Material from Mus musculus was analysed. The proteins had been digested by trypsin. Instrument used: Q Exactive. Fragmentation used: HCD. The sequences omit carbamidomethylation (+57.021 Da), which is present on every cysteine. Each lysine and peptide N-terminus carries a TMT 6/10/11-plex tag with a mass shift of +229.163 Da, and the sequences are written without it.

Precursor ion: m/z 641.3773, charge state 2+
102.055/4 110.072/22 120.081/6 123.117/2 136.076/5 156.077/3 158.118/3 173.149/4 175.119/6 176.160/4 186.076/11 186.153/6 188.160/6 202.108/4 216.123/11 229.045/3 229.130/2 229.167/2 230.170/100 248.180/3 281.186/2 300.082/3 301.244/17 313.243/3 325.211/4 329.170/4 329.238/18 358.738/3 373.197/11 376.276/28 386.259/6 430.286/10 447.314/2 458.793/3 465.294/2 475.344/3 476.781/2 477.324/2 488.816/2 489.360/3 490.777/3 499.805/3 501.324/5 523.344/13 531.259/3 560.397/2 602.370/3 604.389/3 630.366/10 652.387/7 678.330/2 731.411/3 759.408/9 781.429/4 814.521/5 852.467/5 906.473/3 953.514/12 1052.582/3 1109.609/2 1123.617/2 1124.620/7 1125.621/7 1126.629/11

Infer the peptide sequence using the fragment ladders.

The precursor sits at m/z 641.3773 with charge 2+, so the neutral mass is 1280.740 Da.

y series from the C-terminal end, starting value H2O + H+ (19.018):
y1 376.276: +357.258 = K(+229.16)
y2 523.344: +147.068 = F
y3 652.387: +129.043 = E
y4 781.429: +129.042 = E
y5 852.467: +71.038 = A
y6 953.514: +101.047 = T
Last y ion to MH+: 328.23 = V with the terminal +229.16

b series from the N-terminal end, starting value H+ (1.007):
b1 329.238: +328.231 = V with the terminal +229.16
b2 430.286: +101.048 = T
b3 501.324: +71.038 = A
b4 630.366: +129.042 = E
b5 759.408: +129.042 = E
b6 906.473: +147.065 = F
Whole peptide (MH+, less water) minus the last b ion: 357.26 = K(+229.16)

With a calculated mass of 1280.738 Da, VTAEEFK is the matched peptide.

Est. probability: 99%
What each peak is:
376.276	y1
523.344	y2
652.387	y3
781.429	y4
852.467	y5
953.514	y6
329.238	b1
430.286	b2
501.324	b3
630.366	b4
759.408	b5
906.473	b6
301.244	a1
602.370	a4
731.411	a5
102.055	imm(E)
120.081	imm(F)
230.170	intact tag